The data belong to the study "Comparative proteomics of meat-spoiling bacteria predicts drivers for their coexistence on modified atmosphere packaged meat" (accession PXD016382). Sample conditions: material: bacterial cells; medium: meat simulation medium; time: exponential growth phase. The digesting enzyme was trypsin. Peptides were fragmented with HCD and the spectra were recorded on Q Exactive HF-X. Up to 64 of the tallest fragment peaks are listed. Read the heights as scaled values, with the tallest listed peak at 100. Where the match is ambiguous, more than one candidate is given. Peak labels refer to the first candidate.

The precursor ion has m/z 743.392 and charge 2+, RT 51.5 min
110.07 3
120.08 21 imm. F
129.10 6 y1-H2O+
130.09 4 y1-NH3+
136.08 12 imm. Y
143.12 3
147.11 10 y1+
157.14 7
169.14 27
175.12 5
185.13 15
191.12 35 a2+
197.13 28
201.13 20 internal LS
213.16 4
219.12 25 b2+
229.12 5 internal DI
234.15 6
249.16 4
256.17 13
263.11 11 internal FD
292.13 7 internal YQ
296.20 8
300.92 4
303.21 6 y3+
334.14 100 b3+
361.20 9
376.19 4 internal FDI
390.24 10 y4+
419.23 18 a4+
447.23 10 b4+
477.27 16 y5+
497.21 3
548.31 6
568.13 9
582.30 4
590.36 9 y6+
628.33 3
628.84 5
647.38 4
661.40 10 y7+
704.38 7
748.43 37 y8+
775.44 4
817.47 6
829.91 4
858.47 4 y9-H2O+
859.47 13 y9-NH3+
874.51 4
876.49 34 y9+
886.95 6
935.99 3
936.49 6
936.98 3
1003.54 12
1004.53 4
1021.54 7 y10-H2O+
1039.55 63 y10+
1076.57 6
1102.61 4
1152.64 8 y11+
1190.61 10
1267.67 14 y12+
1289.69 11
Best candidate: AFDIYQSALSSGVK (99%)
Elemental formula: C67H104N16O22; Calculated monoisotopic mass: 1484.7511 Da; Neutral mass: 1484.769 Da; Residues the ladder does not order: A1-F2, G12-V13
Probable second peptide in the scan: IAAEVWLTTGAQAR (2+, m/z 743.91): 175.12 -> y1+ | 185.13 -> b2+ | 256.17 -> b3+ | 704.38 -> y7+ | 817.47 -> y8+ | 1003.54 -> y9+ | 1102.61 -> y10+